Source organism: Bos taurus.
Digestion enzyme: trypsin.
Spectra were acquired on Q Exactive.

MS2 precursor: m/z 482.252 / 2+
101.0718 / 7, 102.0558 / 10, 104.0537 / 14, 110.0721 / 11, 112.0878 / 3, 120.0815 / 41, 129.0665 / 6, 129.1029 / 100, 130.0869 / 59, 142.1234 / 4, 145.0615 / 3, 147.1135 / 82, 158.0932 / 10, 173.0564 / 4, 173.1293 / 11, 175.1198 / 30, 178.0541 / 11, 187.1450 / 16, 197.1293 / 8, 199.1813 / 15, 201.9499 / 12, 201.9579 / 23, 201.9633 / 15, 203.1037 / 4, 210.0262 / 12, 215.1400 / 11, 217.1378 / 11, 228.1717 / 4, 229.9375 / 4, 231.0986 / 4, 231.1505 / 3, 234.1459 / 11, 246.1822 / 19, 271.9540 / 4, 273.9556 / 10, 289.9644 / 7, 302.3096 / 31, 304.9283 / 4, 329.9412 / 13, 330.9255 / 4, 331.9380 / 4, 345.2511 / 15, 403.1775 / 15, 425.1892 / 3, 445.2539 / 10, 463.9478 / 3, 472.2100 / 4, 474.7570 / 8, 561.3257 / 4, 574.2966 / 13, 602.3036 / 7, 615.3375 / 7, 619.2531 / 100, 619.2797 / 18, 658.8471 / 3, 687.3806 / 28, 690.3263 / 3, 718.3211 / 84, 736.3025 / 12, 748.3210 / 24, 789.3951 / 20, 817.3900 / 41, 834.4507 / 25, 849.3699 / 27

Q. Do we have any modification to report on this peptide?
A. Nope.

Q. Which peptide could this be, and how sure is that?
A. RMDTDVVK [almost certain, 99%]

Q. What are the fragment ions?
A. 104.0537: immonium M | 112.0878: immonium R-NH3 | 129.1029: y1-H2O | 130.0869: y1-NH3 | 147.1135: y1 | 228.1717: y2-H2O | 246.1822: y2 | 345.2511: y3 | 403.1775: b3 | 561.3257: y5 | 619.2531: b5 | 690.3263: a6 | 718.3211: b6 | 789.3951: a7 | 817.3900: b7

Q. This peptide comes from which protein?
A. Ubiquitin-conjugating enzyme E2 H (UBE2H, Q32LN1), residues 10 to 17.

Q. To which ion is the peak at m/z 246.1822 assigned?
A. That's y2 at m/z 246.1822, in other words the last 2 residues (VK), charge 1+.

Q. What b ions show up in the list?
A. b3, b5, b6 and b7.

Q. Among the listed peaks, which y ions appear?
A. y1, y2, y3 and y5.